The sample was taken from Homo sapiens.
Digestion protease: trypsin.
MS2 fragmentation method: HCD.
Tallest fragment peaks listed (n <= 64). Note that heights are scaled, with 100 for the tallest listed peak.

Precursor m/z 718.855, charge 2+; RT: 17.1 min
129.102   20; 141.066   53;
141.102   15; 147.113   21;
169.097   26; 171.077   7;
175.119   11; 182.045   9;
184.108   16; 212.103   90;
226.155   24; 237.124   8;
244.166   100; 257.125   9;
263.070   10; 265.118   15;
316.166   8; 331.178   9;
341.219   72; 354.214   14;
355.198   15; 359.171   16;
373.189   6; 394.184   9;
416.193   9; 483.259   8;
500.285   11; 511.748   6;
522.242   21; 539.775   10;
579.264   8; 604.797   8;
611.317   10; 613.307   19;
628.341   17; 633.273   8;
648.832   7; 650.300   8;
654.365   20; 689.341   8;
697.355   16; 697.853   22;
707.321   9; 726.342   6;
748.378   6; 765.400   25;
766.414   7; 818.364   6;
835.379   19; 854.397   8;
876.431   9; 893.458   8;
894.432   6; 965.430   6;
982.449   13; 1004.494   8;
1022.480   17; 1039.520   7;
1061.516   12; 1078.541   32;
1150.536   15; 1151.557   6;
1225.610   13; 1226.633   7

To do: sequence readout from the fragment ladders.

For precursor m/z 718.855 and charge 2+: neutral mass 1435.695 Da.

Stepping through the y ions from the C-terminus, beginning from water plus a proton (19.018):
y1 147.113: +128.095 = K
y2 244.166: +97.053 = P
y4 500.285: +256.119 = perhaps Q + Q
y5 628.341: +128.056 = Q
y6 765.400: +137.059 = H
y7 893.458: +128.058 = Q
y9 1078.541: +185.083 = a gap that could be A + N, or G + Q
y10 1225.610: +147.069 = F
How far from the last y ion to MH+? 211.09 = a gap that could be N + P

The b ions, taken from the N-terminus, build up from a proton (1.007):
b1 141.066: +140.059 = P with the terminal +43.01
b2 212.103: +71.037 = A
b3 359.171: +147.068 = F
b4 416.193: +57.022 = G

The complement of y 893.458 lies 128.06 from b 416.193: Q

Partial sequence: [+43.0058]-PAFGQQHQ<256.119>PK.

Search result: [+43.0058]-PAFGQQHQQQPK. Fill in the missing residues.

QQ weighs 256.117, for the gap of 256.119.
Its calculated mass is 1435.696 Da, and the precursor gives 1435.695.

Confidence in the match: 99%
Interpreted peaks: 244.166 y2 | 212.103 b2 | 141.066 b1 | 1078.541 y9 | 765.400 y6 | 226.155 y2-H2O | 147.113 y1 | 522.242 internal-QQHQ | 129.102 y1-H2O | 613.307 y10++ | 628.341 y5 | 184.108 a2 | 359.171 b3 | 355.198 y3-NH3 | 354.214 y3-H2O | 1225.610 y10 | 1061.516 y9-NH3 | 500.285 y4 | 611.317 y5-NH3 | 539.775 y9++ | 331.178 a3 | 394.184 internal-QQH | 876.431 y7-NH3 | 257.125 internal-QQ | 416.193 b4 | 483.259 y4-NH3 | 893.458 y7 | 604.797 y10-NH3++ | 1004.494 y8-NH3 | 648.832 y11++ | 748.378 y6-NH3